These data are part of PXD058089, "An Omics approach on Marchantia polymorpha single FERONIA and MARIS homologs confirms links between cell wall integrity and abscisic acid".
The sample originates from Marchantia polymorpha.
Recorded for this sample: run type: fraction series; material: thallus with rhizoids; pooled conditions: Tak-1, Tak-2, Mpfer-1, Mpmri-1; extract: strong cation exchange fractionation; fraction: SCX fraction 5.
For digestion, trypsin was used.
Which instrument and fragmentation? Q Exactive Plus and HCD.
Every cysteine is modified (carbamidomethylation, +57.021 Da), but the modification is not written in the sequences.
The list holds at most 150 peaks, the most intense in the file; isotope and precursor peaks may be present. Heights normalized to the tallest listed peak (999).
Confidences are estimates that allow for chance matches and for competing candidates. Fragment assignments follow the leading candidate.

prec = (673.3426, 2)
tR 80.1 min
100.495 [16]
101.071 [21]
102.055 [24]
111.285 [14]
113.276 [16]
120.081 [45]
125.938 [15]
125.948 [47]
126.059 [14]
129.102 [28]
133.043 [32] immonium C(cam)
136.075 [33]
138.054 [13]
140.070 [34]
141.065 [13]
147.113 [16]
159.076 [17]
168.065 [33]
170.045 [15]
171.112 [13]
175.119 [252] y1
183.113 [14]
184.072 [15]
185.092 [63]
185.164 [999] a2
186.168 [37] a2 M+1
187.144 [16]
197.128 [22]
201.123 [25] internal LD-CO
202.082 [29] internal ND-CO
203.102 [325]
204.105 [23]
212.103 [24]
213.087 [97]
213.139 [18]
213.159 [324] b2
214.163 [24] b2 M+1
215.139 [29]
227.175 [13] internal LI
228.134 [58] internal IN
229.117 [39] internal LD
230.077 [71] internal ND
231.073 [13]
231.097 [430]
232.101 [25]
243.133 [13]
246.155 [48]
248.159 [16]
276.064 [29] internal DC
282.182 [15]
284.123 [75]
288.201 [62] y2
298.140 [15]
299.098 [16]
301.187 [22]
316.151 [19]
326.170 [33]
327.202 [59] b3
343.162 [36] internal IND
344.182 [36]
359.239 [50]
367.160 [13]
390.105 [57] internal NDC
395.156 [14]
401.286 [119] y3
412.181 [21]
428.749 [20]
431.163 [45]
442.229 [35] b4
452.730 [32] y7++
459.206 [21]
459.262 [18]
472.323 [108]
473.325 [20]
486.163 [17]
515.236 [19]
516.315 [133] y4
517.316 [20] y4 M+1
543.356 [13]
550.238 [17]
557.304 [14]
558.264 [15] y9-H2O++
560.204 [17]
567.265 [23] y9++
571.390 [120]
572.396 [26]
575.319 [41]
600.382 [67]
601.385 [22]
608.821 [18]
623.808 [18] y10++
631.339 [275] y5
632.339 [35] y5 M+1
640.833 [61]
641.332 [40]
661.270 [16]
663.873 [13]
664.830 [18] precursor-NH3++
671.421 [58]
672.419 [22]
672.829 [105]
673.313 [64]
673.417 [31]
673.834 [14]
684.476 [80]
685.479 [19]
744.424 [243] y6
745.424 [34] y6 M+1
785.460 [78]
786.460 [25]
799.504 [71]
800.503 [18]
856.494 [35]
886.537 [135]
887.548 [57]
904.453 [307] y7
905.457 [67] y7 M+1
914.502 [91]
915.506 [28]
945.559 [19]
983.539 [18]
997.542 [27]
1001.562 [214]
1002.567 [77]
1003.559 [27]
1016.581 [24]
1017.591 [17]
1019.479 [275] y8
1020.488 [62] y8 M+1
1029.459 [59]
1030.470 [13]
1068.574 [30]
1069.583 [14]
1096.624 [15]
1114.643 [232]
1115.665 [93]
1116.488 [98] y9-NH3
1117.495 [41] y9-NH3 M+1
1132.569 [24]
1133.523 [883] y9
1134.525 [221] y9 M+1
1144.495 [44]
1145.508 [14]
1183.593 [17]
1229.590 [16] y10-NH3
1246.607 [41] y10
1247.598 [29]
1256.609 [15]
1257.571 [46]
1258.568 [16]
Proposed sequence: VINDCLDDLIR
Certainty: almost certain, 99%
Mods: only the fixed ones | Chemical formula: C56H96N16O20S | Calculated monoisotopic mass: 1344.6708 Da | Intensity explained: 52% | Cleavages seen: 10 of 10 | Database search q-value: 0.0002 | Taxon: Marchantia polymorpha
Another precursor seems to contribute: TELDSDIVIIAR (2+, m/z 672.87): b2 at 231.097 | y2 at 246.155 | b3 at 344.182 | y3 at 359.239 | b4 at 459.206 | y4 at 472.323 | y5 at 571.390 | b6 at 661.270 | y6 at 684.476 | y7 at 799.504 | y8 at 886.537 | y9 at 1001.562 | y10 at 1114.643